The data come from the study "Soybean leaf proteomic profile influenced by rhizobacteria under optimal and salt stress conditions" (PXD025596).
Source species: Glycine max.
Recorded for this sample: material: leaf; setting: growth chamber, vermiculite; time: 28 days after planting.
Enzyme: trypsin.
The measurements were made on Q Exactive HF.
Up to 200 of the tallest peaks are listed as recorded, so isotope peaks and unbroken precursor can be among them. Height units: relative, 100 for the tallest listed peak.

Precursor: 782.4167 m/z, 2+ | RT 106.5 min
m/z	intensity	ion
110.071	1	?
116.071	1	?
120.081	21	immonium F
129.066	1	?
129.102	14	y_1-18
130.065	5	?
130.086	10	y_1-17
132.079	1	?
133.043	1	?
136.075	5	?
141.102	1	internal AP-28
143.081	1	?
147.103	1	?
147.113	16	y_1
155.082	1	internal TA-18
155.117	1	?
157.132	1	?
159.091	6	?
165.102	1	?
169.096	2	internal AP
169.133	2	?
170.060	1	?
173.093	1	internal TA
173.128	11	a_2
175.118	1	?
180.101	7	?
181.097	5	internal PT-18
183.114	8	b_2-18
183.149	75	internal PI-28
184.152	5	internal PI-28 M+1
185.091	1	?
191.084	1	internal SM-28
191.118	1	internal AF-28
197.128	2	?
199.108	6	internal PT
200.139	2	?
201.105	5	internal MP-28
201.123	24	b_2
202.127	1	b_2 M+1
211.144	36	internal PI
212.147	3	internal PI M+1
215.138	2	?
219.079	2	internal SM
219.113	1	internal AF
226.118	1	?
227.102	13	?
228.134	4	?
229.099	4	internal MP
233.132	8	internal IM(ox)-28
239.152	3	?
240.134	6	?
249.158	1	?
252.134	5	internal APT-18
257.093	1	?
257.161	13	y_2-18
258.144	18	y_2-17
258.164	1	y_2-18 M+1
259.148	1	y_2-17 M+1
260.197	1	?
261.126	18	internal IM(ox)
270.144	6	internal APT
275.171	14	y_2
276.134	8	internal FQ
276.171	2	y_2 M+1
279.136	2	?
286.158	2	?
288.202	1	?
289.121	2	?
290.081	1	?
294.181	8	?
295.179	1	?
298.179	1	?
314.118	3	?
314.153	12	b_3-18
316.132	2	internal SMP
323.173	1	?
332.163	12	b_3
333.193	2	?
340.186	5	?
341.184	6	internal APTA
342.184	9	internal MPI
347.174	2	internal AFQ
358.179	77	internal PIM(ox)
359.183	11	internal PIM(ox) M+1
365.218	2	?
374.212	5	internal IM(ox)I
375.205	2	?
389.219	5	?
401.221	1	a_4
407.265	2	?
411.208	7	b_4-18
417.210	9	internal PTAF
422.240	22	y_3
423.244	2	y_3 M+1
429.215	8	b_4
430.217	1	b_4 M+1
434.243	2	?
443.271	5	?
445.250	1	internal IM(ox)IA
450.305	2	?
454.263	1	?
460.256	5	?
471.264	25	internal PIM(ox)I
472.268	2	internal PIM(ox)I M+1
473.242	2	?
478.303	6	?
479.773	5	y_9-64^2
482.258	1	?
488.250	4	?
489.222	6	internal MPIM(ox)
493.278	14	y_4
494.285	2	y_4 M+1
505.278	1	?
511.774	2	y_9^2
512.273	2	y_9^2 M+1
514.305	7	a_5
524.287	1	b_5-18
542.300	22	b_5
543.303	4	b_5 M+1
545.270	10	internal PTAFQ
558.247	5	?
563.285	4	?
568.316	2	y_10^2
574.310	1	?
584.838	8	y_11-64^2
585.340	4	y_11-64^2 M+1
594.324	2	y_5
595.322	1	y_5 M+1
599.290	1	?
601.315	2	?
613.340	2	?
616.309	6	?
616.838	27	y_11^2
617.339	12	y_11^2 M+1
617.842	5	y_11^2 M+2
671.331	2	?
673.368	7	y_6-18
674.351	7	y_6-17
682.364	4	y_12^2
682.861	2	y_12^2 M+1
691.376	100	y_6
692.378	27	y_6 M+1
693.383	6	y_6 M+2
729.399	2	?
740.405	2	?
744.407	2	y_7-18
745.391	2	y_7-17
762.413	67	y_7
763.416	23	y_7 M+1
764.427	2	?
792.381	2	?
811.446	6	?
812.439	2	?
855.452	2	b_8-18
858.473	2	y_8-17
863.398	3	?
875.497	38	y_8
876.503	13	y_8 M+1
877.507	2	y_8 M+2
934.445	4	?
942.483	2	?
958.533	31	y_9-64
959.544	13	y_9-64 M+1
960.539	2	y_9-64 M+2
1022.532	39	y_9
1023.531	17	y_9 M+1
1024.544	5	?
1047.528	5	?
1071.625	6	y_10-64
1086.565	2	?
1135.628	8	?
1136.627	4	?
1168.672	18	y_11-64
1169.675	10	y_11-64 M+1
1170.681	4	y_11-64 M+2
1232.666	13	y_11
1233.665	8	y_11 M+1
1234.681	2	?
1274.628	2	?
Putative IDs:
1. ISMPIM(ox)IAPTAFQK [99%]
Modified residues: oxidation on M6 | Formula: C71H118N16O19S2 | Calculated mass: 1562.8201 Da | Precursor mass error: -0.8 ppm | Explained intensity: 84% | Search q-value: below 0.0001 | Observed mass: 1562.819 Da | Order not fixed by the main ion series: I1-S2